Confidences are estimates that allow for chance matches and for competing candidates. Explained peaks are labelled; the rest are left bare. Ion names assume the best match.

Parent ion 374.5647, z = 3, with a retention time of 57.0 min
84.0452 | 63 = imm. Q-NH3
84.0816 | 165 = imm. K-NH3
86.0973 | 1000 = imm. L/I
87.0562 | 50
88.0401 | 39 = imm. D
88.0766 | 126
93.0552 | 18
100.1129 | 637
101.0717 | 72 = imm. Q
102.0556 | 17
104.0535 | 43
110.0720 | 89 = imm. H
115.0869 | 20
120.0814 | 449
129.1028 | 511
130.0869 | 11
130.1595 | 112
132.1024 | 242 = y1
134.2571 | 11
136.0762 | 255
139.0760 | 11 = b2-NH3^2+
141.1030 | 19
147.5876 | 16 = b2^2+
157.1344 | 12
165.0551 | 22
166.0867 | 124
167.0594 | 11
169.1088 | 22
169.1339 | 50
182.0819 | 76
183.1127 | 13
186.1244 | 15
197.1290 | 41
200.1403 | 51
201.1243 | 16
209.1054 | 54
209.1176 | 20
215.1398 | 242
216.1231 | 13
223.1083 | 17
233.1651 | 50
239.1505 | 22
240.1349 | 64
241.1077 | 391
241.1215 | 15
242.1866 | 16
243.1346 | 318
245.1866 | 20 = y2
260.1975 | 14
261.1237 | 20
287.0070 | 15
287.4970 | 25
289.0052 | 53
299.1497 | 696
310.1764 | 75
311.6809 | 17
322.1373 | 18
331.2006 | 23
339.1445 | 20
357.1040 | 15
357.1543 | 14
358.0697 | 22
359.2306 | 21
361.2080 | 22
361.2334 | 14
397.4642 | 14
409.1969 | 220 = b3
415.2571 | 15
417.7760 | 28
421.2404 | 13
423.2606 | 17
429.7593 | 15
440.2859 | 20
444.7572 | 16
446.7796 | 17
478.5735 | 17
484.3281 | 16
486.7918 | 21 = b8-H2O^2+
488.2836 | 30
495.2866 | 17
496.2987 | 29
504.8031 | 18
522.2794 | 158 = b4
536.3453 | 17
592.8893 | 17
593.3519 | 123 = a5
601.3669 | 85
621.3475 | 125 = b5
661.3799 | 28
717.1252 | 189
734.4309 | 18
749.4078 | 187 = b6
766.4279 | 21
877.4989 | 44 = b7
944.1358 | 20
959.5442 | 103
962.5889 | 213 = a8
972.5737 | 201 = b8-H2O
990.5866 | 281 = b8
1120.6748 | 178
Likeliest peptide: HRDIVQKLL, probability 0.99
Modified residues: none
Share of listed intensity explained: 35%
Cleavages seen: 7 of 8
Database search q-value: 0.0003
Protein match: Scaffold protein ILK (ILK, Q13418)
Organism: Homo sapiens

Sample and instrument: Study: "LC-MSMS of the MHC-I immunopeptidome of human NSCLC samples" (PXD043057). This one is from Homo sapiens. Sample details: material: lung tumor tissue; clinical group: non-small cell lung carcinoma; extract: MHC class I immunoprecipitation (W6/32), eluted peptides. The peptides were analyzed without enzymatic digestion. Source instrument: orbitrap.